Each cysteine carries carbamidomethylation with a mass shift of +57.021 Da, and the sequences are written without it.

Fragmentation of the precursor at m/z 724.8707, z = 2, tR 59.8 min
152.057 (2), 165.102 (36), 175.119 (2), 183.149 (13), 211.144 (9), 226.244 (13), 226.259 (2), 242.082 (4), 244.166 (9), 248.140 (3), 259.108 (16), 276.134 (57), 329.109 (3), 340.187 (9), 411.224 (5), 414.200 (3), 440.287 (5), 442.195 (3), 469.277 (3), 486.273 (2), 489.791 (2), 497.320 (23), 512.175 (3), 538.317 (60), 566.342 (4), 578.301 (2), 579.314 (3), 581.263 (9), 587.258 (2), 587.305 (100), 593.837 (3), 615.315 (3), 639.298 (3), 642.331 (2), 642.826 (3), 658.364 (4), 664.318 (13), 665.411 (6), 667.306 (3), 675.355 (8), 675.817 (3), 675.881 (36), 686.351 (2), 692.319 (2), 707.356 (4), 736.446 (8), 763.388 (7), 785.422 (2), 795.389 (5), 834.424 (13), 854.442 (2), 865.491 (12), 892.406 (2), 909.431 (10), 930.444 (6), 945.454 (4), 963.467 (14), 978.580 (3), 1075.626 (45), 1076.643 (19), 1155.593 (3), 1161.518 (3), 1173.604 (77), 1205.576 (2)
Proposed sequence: FQPLEAVS[Phospho]PRPK
How sure: confident
Not ruled out: none in contention
Modifications: phosphorylation on S8
Formula: C63H102N17O20P
Monoisotopic mass: 1447.7225 Da
Precursor error: +3.0 ppm
Share of listed intensity explained: 77%
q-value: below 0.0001
Precursor neutral mass: 1447.727 Da
Residues the ladder does not order: F1-Q2, P3-L4, P9-R10, P11-K12
Annotation: 183.149 = PL-CO internal, 211.144 = PL internal, 244.166 = y2, 248.140 = a2, 259.108 = b2-NH3, 276.134 = b2, 340.187 = PLE internal, 411.224 = PLEA internal, 486.273 = b4, 489.791 = y9-H3PO4++, 497.320 = y4, 538.317 = y10-H3PO4++, 566.342 = y5-H3PO4, 578.301 = y10-H2O++, 587.305 = y10++, 615.315 = b5, 642.331 = y11-H2O++, 642.826 = y11-NH3++, 664.318 = y5, 665.411 = y6-H3PO4, 675.881 = parent-H3PO4++, 686.351 = b6, 736.446 = y7-H3PO4, 763.388 = y6, 785.422 = b7, 834.424 = y7, 854.442 = b8-H3PO4, 865.491 = y8-H3PO4, 945.454 = y8-H2O, 963.467 = y8, 978.580 = y9-H3PO4, 1075.626 = y10-H3PO4, 1155.593 = y10-H2O, 1173.604 = y10, 1205.576 = b10

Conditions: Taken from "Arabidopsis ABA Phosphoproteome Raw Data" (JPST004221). The sample analysed here came from Arabidopsis thaliana. Sample details: strain: Col-0; genotype: wild type; material: shoot; treatment: abscisic acid (ABA); dose: 50 µM; time: 90 min; extract: phosphopeptide enrichment (HAMMOC). Proteins were proteolysed with trypsin. Instrument: Q Exactive, HCD.